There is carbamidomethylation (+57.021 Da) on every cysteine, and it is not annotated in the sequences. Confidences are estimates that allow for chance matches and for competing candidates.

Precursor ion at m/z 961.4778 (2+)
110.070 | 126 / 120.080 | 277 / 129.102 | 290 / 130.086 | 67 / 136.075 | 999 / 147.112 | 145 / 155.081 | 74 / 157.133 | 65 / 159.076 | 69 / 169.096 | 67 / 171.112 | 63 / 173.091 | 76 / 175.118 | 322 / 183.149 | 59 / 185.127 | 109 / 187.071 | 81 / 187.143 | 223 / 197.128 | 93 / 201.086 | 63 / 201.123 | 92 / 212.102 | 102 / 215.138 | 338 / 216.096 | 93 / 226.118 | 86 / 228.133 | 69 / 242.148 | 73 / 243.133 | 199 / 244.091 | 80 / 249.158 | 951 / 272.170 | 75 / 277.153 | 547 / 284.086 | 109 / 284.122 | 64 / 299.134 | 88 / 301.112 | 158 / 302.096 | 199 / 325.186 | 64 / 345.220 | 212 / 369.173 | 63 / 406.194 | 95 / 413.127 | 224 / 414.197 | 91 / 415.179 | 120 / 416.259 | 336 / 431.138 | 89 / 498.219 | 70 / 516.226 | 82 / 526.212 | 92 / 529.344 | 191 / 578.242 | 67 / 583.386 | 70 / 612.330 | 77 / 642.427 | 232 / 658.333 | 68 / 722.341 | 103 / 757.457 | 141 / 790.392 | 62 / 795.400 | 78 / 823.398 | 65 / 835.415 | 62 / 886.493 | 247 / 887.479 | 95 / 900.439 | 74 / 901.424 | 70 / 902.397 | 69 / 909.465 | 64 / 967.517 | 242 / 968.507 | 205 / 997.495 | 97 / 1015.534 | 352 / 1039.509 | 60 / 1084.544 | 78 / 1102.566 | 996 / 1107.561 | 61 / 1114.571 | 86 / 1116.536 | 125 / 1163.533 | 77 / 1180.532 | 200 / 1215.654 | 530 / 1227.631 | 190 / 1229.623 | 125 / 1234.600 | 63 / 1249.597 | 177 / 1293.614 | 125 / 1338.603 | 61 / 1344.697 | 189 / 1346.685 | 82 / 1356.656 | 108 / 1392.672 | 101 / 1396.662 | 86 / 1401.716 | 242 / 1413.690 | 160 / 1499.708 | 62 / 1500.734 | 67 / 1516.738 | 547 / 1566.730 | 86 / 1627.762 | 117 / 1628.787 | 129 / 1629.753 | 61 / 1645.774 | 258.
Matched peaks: Y immonium 136.075; int. IA-CO 157.133; int. GE-CO 159.076; int. GL 171.112; y1 175.118; int. IA 185.127; int. GE 187.071; int. LS 201.123; int. LE-CO 215.138; int. IAG 242.148; int. LE 243.133; a2 249.158; b2 277.153; int. EN(deam)G-H2O 284.086; int. EN(deam)G 302.096; y3 345.220; b3 406.194; int. LEN(deam)G 415.179; y4 416.259; int. EN(deam)GE 431.138; y5 529.344; b5 578.242; y6 642.427; y7 757.457; y15++ 823.398; y8 886.493; y9 1015.534; y10 1102.566; y11 1215.654; y12 1344.697; y13 1401.716; y14-NH3 1499.708; y14 1516.738; y15-H2O 1627.762; y15 1645.774
ID: YLEN(deam)GELSEEDIIAGLR
ID confidence: 99%
Modified residues: deamidation on N4 | Theoretical neutral mass: 1920.9317 Da | Share of listed intensity explained: 58% | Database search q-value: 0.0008 | Precursor neutral mass: 1920.941 Da

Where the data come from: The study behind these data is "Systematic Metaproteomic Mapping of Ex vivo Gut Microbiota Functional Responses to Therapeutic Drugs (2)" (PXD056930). The proteins were cleaved with trypsin. Acquired on Orbitrap Exploris 480 with HCD.